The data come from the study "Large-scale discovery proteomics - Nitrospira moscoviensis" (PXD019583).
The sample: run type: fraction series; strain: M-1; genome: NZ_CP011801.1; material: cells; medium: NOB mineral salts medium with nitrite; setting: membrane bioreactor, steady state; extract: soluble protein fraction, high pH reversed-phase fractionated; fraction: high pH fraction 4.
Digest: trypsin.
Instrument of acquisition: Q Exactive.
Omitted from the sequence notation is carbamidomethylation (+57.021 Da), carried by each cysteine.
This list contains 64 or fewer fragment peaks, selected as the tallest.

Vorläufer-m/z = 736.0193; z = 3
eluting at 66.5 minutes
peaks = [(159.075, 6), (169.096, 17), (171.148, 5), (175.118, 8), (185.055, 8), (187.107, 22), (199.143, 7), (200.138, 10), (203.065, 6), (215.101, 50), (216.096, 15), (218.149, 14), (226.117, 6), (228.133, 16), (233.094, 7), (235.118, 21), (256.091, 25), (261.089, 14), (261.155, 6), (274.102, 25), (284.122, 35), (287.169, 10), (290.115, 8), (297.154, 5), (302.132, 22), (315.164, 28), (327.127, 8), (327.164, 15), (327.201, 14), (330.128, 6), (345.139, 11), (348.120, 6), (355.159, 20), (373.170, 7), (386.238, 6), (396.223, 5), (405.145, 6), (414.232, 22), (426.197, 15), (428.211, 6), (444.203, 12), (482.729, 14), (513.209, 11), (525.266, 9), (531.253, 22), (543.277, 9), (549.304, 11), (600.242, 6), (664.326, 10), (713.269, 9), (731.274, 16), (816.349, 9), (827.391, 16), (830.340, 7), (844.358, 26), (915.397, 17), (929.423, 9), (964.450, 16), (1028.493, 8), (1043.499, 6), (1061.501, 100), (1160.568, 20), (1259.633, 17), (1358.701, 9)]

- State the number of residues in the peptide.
  A total of 21 residues.

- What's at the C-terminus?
  K, that is, lysine.

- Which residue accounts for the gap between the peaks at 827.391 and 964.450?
  Difference 137.059, in line with histidine (H) (residue mass 137.059).

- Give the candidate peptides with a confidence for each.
  1) VDSAMESGAVVVPHYDSMIAK (very high, 99%)

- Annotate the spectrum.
  159.075 internal SA, 171.148 internal VV-CO, 185.055 internal DS-H2O, 187.107 a2, 199.143 internal VV, 200.138 y2-H2O, 203.065 internal DS, 215.101 b2, 216.096 internal SGA, 218.149 y2, 228.133 internal GAV, 233.094 internal ME-CO, 235.118 internal PH, 256.091 internal DSA-H2O, 261.089 internal ME, 274.102 internal DSA, 284.122 b3-H2O, 290.115 internal SAM, 302.132 b3, 315.164 internal SGAV, 327.201 internal GAVV, 345.139 internal ESGA, 348.120 internal MES, 355.159 b4-H2O, 373.170 b4, 482.729 y8^2, 513.209 internal PHYD, 531.253 y9^2, 549.304 y5, 664.326 y6, 731.274 internal PHYDSM, 827.391 y7, 964.450 y8, 1043.499 y9-H2O, 1061.501 y9, 1160.568 y10, 1259.633 y11, 1358.701 y12

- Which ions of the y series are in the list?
  y2, y5, y6, y7, y8, y9, y10, y11 and y12.

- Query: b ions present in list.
  b2, b3 and b4.